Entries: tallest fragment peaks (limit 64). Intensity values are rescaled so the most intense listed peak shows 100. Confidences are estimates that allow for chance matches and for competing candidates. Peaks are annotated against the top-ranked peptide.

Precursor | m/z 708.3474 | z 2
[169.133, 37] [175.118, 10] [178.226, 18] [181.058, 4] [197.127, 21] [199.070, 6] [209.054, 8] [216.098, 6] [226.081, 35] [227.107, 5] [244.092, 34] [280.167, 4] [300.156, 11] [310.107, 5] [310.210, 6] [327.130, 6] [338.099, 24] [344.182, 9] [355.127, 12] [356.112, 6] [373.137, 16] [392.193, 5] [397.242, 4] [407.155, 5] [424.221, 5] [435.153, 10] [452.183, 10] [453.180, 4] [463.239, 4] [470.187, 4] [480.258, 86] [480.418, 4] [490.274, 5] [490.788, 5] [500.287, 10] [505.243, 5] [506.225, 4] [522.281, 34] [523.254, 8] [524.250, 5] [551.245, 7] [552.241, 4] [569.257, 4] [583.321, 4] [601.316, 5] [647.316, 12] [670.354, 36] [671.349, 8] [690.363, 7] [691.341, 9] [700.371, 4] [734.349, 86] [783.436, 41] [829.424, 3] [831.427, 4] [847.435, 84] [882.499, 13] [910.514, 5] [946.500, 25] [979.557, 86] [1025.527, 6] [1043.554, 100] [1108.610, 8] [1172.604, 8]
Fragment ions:
y3 +PLD: 344.182
y4 +R: 500.287
y5 +M[Oxidation]: 647.316
y6 +S: 734.349
y7 +L: 847.435
y7++: 424.221
y8 +V: 946.500
y9 +P: 1043.554
y9++: 522.281
y10 +E: 1172.604
b2 +EN: 244.092
b3 +E: 373.137
b4 +P: 470.187
b5 +V: 569.257
y5-CH4SO: 583.321
y6-CH4SO: 670.354
y7-CH4SO: 783.436
y7-H2O: 829.424
y8-CH4SO: 882.499
y9-CH4SO: 979.557
b2-H2O: 226.081
b3-H2O: 355.127
b3-NH3: 356.112
b4-H2O: 452.183
b5-H2O: 551.245
a2: 216.098
PV-CO internal: 169.133
PV internal: 197.127
PVL internal: 310.210
PVLS internal: 397.242
Proposed peptide: ENEPVLSM[Oxidation]RPLD
Confidence: 99%
PTMs: oxidation on M8 | Formula: C59H98N16O22S | Precursor mass error: +2.8 ppm | Explained intensity: 71% | Cleavages seen: 8 of 11 | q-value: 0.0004 | Residues whose order the peaks leave open: E1-N2, P10-D12

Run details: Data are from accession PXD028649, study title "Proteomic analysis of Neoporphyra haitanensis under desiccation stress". In terms of species, the sample is from Pyropia haitanensis. Recorded for this sample: material: thalli; treatment: hydrated (control). The digesting enzyme was trypsin. Acquisition details: instrument Orbitrap Fusion Lumos, fragmentation HCD.